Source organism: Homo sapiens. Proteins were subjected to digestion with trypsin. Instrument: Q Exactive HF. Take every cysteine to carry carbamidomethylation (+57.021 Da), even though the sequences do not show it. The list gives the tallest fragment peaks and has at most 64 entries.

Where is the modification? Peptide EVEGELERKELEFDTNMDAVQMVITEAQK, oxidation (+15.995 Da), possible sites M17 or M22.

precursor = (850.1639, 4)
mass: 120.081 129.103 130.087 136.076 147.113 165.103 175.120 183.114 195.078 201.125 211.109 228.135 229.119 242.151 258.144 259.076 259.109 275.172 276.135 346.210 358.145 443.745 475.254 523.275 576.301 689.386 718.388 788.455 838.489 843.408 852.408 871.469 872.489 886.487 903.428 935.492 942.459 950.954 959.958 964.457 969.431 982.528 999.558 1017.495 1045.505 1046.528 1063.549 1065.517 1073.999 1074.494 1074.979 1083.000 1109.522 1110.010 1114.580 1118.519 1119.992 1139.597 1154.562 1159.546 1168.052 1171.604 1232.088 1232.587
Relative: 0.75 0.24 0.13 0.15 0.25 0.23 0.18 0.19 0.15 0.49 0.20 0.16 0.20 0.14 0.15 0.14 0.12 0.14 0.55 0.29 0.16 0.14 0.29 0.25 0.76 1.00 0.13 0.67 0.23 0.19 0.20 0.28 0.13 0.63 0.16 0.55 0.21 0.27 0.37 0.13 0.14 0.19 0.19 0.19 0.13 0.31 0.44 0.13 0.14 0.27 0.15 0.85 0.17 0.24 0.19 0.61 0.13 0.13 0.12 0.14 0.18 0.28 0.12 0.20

Site assignment: M22 (EVEGELERKELEFDTNMDAVQM[+15.9949]VITEAQK). Evidence: y8 at 935.492, b18 2+ at 1083.000 and b19 2+ at 1118.519. Fits M22. Does not fit M17.

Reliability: 99%
Fragment ions:
imm(F) 120.081
y1-H2O 129.103
y1-NH3 130.087
y1 147.113
a2 201.125
b2-H2O 211.109
VQ internal 228.135
b2 229.119
y2-NH3 258.144
y2 275.172
y3 346.210
y4 475.254
y9-H2O 2+ 523.275
y5 576.301
y6 689.386
y7 788.455
b14-H2O 2+ 843.408
b14 2+ 852.408
y8 935.492
b8 942.459
b16-H2O 2+ 950.954
b16 2+ 959.958
y9-CH4SO 999.558
y9-NH3 1046.528
y9 1063.549
b18 2+ 1083.000
b19 2+ 1118.519
b20 2+ 1168.052